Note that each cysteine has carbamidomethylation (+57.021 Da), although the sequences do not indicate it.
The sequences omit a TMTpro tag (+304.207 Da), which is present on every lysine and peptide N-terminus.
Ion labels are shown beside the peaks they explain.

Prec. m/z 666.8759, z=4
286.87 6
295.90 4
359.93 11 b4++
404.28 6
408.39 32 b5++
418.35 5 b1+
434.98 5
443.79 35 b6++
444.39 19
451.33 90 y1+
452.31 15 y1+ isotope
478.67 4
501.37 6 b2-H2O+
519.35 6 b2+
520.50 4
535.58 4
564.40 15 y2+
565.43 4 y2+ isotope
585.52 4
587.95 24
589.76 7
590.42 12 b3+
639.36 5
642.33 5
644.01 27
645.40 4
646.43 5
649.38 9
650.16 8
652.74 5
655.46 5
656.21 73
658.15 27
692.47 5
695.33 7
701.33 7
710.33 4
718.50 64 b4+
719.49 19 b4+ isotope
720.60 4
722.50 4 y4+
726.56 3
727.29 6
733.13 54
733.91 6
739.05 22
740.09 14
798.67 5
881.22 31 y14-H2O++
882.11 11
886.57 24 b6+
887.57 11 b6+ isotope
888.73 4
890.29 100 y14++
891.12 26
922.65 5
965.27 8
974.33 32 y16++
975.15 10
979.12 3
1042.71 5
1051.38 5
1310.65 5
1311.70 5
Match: LTAQPAPSPEDLALSM(+15.99)GTIK
Confidence: almost certain
PTMs: oxidation on M16
Elemental formula: C105[13C]14H200N24[15N]4O37S
Error: +1.6 ppm
Share of listed intensity explained: 52%
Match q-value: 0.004
Neutral mass: 2663.474 Da
Residues whose order the peaks leave open: P7-M16, G17-T18

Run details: Species sampled: Rattus norvegicus. Experimental condition: material: neurointermediate lobe of pituitary; strain: Sprague Dawley; fraction: 12. Peptides were generated by digestion with trypsin. Setup: Orbitrap Fusion Lumos, CID. Low-resolution MS/MS; allow 0.5 m/z on fragment masses.